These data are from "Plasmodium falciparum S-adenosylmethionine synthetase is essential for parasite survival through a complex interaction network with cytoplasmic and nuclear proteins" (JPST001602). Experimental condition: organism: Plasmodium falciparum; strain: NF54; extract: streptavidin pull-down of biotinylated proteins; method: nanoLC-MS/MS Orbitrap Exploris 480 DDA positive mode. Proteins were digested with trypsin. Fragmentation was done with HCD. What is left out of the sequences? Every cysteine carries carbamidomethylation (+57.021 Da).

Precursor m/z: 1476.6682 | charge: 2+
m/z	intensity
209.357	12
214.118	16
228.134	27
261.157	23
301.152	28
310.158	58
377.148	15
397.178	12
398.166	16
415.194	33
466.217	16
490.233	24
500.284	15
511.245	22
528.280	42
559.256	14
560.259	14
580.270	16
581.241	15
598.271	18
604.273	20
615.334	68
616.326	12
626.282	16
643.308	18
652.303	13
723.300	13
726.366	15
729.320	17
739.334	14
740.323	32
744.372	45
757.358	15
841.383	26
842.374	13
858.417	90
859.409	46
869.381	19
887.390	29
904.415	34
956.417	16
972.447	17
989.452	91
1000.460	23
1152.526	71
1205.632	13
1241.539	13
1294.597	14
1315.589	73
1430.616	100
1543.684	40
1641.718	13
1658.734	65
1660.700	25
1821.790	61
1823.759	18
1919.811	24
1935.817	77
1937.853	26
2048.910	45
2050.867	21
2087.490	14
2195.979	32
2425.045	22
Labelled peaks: 214.118 (int(NV)) | 228.134 (int(NL)) | 261.157 (y2) | 301.152 (b3) | 377.148 (int(DNF)) | 397.178 (b4-H2O) | 398.166 (b4-NH3) | 415.194 (b4) | 490.233 (int(LDNF)) | 500.284 (a5) | 511.245 (b5-NH3) | 528.280 (b5) | 598.271 (int(NEK[Biotin])) | 615.334 (y3) | 626.282 (b6-NH3) | 643.308 (b6) | 726.366 (y4-H2O) | 739.334 (b7-H2O) | 740.323 (b7-NH3) | 744.372 (y4) | 757.358 (b7) | 841.383 (y5-NH3) | 858.417 (y5) | 887.390 (b8-NH3) | 904.415 (b8) | 972.447 (y6-NH3) | 989.452 (y6) | 1000.460 (b9-NH3) | 1152.526 (y7) | 1294.597 (b11) | 1315.589 (y8) | 1430.616 (y9) | 1543.684 (y10) | 1641.718 (y11-NH3) | 1658.734 (y11) | 1821.790 (y12) | 1935.817 (y13) | 2048.910 (y14) | 2195.979 (y15) | 2425.045 (y17)
Match: SNVNLDNFLNYDIDYYMNEK[Biotin]NK (0.90)
Modified residues: biotinylation on K20; Formula: C130H190N32O43S2; Theoretical neutral mass: 2951.3106 Da; Precursor mass error: +3.8 ppm; Residues the ladder does not order: S1-V3, N21-K22